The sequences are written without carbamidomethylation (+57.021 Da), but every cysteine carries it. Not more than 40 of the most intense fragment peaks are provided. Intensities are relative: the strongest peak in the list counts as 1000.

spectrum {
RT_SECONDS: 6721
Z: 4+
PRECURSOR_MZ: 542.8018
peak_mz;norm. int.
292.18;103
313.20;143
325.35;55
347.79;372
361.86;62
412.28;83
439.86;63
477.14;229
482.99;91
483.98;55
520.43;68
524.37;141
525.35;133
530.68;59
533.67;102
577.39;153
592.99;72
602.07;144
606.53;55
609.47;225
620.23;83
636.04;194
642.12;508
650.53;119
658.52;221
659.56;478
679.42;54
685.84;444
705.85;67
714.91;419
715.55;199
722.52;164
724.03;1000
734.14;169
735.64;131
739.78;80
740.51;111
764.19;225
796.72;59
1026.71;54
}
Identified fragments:
724.03  y12²⁺
642.12  y16³⁺
659.56  y11²⁺
685.84  y17³⁺
714.91  b12²⁺
477.14  b12³⁺ or y12-H2O³⁺
609.47  b5
658.52  b11²⁺
722.52  b6
577.39  y5
602.07  y10²⁺
524.37  b9-H2O²⁺
740.51  y6
292.18  y2
533.67  b9²⁺
592.99  y10-H2O²⁺
520.43  y4
796.72  b13²⁺
Proposed peptides:
#1 LMK[+8.0142]DIIEDVNK[+8.0142]IYGLDHK[+8.0142] (confidence 0.99)
Modifications: a heavy SILAC label on K3, a heavy SILAC label on K11 and a heavy SILAC label on K18
Formula: C78[13C]18H158N18[15N]6O29S
Calculated mass: 2167.1773 Da
Matched intensity: 65%
Cleavages seen: 12 of 17
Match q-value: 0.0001
Source protein: Uncharacterized protein (NWMN_0948, A0A0H3KFN5)
Location: 75-92
Protein's organism: Staphylococcus aureus
Measured neutral mass: 2167.178 Da

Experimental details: Organism: Staphylococcus aureus subsp. aureus str. Newman. Enzyme: trypsin. Ion dissociation was performed by CID. Fragment tolerance: 0.5 m/z.